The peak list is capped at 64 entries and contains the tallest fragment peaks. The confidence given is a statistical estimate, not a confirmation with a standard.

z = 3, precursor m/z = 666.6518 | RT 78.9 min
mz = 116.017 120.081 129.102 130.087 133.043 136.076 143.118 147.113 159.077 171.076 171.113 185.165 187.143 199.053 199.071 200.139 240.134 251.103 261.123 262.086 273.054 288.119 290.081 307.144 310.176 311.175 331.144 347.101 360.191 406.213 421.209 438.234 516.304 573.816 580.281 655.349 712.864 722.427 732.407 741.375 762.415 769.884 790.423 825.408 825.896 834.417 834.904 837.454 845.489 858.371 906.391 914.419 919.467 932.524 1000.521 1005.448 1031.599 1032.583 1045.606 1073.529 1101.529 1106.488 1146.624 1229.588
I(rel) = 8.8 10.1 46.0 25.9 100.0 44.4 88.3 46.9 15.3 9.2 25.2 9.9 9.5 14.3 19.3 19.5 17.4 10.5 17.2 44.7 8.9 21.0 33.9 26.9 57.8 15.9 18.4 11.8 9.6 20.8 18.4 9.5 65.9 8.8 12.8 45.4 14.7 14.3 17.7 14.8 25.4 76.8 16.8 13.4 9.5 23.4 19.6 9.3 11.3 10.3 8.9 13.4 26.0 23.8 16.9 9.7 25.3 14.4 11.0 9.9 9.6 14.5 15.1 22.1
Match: GLC[+57.0215]EGGN[+0.9840]YDLRPNIQYK
Reliability: confident
Alternatives: none
Theoretical neutral mass: 1996.9313 Da; Explained intensity: 60%; Cleavages seen: 12 of 16; Protein: Outer membrane protein (HCBAA847_0796, A0AAI8MLX4); Location: 100-116; Organism: Helicobacter cinaedi; Order not fixed by the main ion series: G1-L2, L10-R11, P12-I14
Identified fragments:
mz,ion
147.11,y1 +K
310.18,y2 +Y
438.23,y3 +Q
762.42,y6 +PNI
1031.60,y8 +LR
516.30,y8 2+
1146.62,y9 +D
573.82,y9 2+
655.35,y10 2+ +Y
712.86,y11 2+ +N[+0.9840]
741.38,y12 2+ +G
769.88,y13 2+ +G
914.42,y15 2+ +C[+57.0215]E
171.11,b2 +GL
331.14,b3 +C[+57.0215]
129.10,y1-H2O
130.09,y1-NH3
421.21,y3-NH3
825.90,y14-NH3 2+
143.12,a2
262.09,internal C[+57.0215]E-CO
290.08,internal C[+57.0215]E
347.10,internal C[+57.0215]EG
133.04,immonium C(cam)
136.08,immonium Y

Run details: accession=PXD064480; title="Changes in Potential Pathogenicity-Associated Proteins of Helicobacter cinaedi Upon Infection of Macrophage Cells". The sample originates from Helicobacter cinaedi CCUG 18818 = ATCC BAA-847. Recorded for this sample: strain: ATCC BAA-847. Digested with trypsin. Measured on Q Exactive HF.